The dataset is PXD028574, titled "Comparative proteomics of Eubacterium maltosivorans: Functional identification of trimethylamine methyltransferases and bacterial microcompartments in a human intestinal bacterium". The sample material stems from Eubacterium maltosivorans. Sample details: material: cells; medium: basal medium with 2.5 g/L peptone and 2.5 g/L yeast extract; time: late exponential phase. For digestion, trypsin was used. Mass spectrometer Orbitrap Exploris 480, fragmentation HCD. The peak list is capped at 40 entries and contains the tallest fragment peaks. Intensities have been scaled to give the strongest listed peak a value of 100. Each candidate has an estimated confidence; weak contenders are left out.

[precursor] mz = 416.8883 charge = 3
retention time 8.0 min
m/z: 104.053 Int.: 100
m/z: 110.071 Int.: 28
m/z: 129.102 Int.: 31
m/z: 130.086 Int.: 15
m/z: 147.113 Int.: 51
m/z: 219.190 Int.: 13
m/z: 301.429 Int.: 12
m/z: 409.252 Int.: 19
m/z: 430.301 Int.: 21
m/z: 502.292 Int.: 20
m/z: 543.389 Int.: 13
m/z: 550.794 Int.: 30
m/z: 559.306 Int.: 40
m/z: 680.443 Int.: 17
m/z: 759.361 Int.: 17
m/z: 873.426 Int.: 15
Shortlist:
1) MNGEHHIALVK 99%
Formula: C54H89N17O15S
Precursor mass error: -1.1 ppm
Explained intensity: 87%
Backbone bonds with an ion: 7 of 10
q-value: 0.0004
Protein: Riboflavin biosynthesis protein RibBA (ribBA, A0A4P9C723)
Residues: 230-240
Organism: Eubacterium maltosivorans
Neutral mass: 1247.643 Da
Stretches of unproven order: G3-E4, A8-V10
Assignments: 104.05 M immonium, 110.07 H immonium, 129.10 y1-H2O, 130.09 y1-NH3, 147.11 y1, 409.25 y7++, 430.30 y4, 502.29 y9++, 543.39 y5, 550.79 y10-NH3++, 559.31 y10++, 680.44 y6